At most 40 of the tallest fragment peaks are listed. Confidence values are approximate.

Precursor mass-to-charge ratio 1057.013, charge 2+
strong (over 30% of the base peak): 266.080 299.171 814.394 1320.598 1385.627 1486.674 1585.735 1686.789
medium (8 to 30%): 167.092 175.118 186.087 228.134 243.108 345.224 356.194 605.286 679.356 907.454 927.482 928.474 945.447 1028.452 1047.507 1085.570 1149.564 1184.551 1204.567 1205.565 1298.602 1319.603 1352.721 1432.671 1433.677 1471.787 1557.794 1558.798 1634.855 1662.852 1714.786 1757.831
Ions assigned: 266.08 is y2 | 1028.45 is y9 | 1184.55 is y10 | 1298.60 is y11 | 1385.63 is y12 | 1486.67 is y13 | 1585.74 is y14 | 1686.79 is y15 | 1757.83 is y16 | 228.13 is b2 | 356.19 is b3 | 1085.57 is b10 | 1352.72 is b13 | 1662.85 is b15 | 1634.86 is a15 | 186.09 is GQ internal | 243.11 is NQ internal
Possible sequences: {"LNQATVTSNRPGLFYGQC(+57.02)S": "99%"}
Modified residues: carbamidomethylation on C18; Calculated monoisotopic mass: 2112.0058 Da; Intensity explained: 50%; Bonds covered: 12 of 18; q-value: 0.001; Termini: one end was not made by the enzyme; Order not fixed by the main ion series: L1-N2, P11-L13, F14-Y15, G16-Q17, C18-S19

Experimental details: Sample: Mus musculus. The sample: genotype: wild type. Digestion: trypsin. The instrument was Q Exactive Plus, and the fragmentation method was HCD.